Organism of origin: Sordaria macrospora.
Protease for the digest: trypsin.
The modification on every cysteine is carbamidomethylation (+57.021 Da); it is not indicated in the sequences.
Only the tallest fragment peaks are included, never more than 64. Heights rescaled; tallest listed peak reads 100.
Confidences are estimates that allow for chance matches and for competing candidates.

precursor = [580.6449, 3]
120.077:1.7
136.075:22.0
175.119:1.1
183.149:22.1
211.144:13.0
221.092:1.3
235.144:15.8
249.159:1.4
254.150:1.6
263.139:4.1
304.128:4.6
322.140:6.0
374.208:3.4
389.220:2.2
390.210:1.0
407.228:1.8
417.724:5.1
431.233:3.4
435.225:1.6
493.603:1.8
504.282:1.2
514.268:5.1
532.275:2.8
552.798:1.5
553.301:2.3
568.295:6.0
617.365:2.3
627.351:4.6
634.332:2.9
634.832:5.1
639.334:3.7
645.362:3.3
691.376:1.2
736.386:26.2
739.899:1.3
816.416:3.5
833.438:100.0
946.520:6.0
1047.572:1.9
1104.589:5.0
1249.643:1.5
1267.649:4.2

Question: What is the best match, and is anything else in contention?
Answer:
1. VYPLYGTLPPAHQQR, probability 99%

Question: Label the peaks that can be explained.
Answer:
- Imm-Y, 136.075
- y1, 175.119
- internal-PL-CO, 183.149
- internal-PL, 211.144
- internal-YG, 221.092
- a2, 235.144
- b2, 263.139
- internal-YGT-H2O, 304.128
- internal-YGT, 322.140
- internal-YPL, 374.208
- y3, 431.233
- internal-LYGT, 435.225
- internal-PLYGT, 532.275
- y10++, 552.798
- y4, 568.295
- y11++, 634.332
- y5, 639.334
- internal-PLYGTL, 645.362
- y6, 736.386
- y7-NH3, 816.416
- y7, 833.438
- y8, 946.520
- y9, 1047.572
- y10, 1104.589
- y11-H2O, 1249.643
- y11, 1267.649

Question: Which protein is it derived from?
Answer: RNA helicase (SMACR_02354, A0A8S8ZYB8), residues 354 to 368.

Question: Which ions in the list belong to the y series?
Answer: y1, y3, y4, y5, y6, y7, y8, y9, y10 and y11.

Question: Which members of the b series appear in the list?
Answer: b2.